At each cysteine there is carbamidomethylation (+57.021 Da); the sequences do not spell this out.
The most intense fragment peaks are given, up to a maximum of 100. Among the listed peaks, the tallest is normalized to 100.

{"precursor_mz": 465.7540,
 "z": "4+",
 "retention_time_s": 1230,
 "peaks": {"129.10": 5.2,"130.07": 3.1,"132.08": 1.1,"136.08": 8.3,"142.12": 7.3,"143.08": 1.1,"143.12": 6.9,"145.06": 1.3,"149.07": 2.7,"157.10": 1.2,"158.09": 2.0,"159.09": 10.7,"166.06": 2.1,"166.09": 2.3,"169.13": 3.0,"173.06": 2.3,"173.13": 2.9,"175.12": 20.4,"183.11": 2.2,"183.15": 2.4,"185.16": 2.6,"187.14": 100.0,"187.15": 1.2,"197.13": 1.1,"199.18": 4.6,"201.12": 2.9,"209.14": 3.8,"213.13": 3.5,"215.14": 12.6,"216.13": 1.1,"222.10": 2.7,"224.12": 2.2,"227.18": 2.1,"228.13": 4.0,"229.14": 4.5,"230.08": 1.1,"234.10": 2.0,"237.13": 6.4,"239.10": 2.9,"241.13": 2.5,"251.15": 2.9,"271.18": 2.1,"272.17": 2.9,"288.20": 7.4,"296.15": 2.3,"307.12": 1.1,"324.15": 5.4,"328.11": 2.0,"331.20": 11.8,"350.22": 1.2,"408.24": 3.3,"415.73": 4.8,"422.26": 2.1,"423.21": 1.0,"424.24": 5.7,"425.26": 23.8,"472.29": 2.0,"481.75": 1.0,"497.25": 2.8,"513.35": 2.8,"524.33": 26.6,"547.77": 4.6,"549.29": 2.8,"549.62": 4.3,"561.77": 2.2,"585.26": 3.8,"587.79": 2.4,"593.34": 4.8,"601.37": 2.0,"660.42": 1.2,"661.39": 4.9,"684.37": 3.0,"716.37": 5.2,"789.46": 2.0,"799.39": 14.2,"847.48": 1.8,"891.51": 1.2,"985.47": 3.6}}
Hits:
* TLTITRPDDWHVHLR	0.99
Calculated monoisotopic mass: 1858.9802 Da
Error: +3.6 ppm
Cleavages seen: 10 of 14
Protein: Dihydroorotase (pyrC, A0AAW4AQE6)
Position in protein: 3-17
Species: Vibrio anguillarum
Observed mass: 1858.987 Da
Matched peaks:
| m/z | ion |
|---|---|
| 158.09 | y1-NH3 |
| 159.09 | immonium W |
| 175.12 | y1 |
| 187.14 | a2 |
| 197.13 | b2-H2O |
| 209.14 | internal-HV-CO |
| 213.13 | y3++ |
| 215.14 | b2 |
| 237.13 | internal-HV |
| 251.15 | internal-HL |
| 271.18 | y2-NH3 |
| 288.20 | y2 |
| 296.15 | internal-WH-CO |
| 324.15 | internal-WH |
| 328.11 | internal-PDD |
| 331.20 | y5++ |
| 350.22 | internal-VHL |
| 408.24 | y3-NH3 |
| 415.73 | y6-NH3++ |
| 423.21 | internal-WHV |
| 424.24 | y6++ |
| 425.26 | y3 |
| 472.29 | internal-TITR |
| 481.75 | y7++ |
| 524.33 | y4 |
| 549.29 | y13+++ |
| 549.62 | y13+++ 13C |
| 587.79 | y9++ |
| 661.39 | y5 |
| 716.37 | y11++ |
| 847.48 | y6 |

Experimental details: Biological source: Vibrio anguillarum. Peptides were produced with trypsin as the protease. Recorded with HCD fragmentation (instrument: Q Exactive).